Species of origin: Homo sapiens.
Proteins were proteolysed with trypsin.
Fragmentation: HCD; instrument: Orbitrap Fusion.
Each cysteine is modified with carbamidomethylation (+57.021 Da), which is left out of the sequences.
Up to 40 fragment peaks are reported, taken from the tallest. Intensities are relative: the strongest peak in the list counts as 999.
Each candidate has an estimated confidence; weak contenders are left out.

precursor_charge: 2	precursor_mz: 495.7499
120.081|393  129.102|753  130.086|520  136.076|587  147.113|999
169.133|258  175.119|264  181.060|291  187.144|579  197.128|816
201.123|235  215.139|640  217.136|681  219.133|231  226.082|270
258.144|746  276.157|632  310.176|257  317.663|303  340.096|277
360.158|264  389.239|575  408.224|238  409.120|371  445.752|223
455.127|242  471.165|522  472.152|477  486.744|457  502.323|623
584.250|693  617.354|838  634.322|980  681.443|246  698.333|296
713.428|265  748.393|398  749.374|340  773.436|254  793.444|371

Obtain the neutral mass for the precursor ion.
(m/z − 1.00728) × 2 = 989.485 Da.

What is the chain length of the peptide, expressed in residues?
Number of residues: 8.

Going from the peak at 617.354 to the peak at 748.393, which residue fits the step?
The distance between the peaks is 131.039, which fits the residue mass of methionine (M), 131.040.

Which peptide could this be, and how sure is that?
1) QNMDLLEK - almost certain

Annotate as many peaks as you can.
129.102 y1-H2O; 130.086 y1-NH3; 147.113 y1; 226.082 b2-NH3; 258.144 y2-H2O; 276.157 y2; 360.158 internal MDL; 389.239 y3; 471.165 b4-H2O; 472.152 b4-NH3; 486.744 prec-H2O++; 502.323 y4; 584.250 b5-H2O; 617.354 y5; 748.393 y6

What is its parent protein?
TBC1 domain family member 4 (TBC1D4, O60343), residues 1212 to 1219.